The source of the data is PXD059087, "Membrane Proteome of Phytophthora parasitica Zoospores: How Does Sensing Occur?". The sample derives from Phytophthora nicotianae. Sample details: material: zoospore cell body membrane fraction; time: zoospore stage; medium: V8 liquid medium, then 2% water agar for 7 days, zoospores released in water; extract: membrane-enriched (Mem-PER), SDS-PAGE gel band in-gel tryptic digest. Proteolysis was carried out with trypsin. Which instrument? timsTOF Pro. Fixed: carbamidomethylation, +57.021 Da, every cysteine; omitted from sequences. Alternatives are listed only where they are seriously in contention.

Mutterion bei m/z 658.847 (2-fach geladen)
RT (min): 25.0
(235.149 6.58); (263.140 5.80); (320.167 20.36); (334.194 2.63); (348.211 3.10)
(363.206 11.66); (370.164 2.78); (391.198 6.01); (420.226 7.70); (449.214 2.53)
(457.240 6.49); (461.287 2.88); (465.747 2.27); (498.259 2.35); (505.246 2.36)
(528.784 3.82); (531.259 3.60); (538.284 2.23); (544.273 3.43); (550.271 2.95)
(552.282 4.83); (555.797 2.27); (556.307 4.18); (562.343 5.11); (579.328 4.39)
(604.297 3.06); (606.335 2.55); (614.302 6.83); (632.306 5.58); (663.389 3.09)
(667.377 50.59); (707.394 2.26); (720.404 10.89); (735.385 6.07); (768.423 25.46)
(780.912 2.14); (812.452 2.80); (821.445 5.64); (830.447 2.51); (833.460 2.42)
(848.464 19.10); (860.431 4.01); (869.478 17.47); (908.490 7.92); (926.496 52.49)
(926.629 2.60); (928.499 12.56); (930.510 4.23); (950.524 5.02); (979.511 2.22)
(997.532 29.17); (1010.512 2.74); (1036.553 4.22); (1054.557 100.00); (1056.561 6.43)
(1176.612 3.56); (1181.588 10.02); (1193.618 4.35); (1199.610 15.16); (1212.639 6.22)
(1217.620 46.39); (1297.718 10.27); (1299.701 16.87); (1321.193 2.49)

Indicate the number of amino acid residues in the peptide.
A total of 13 residues.

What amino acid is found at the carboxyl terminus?
S = serine.

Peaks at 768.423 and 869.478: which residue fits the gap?
The interval measures 101.055 and matches threonine (T), residue mass 101.048.

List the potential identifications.
VYGAGTTPLHLTS
Estimated probability: 99%

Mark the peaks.
1054.557 = y11, 926.496 = y9, 667.377 = y6, 1217.620 = y12, 997.532 = y10, 768.423 = y7, 869.478 = y8, 1199.610 = y12-H2O, 363.206 = a4, 908.490 = y9-H2O, 457.240 = y4, 391.198 = b4, 263.140 = b2, 632.306 = b7-H2O, 1193.618 = b12-H2O, 1036.553 = y11-H2O, 531.259 = b6-H2O, 461.287 = int. PLHL, 334.194 = y6^2, 606.335 = b12^2, 555.797 = b11^2, 979.511 = b10-H2O

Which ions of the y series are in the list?
y4, y6, y7, y8, y9, y10, y11 and y12.

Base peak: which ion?
The peak at m/z 1054.557 is assigned to y11, which represents the last 11 residues (GAGTTPLHLTS), charge 1+.

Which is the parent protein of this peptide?
Uncharacterized protein (AM587_10004340, A0A0W8CW84), residues 1483 to 1495; it is shared, with other genes numbering 4.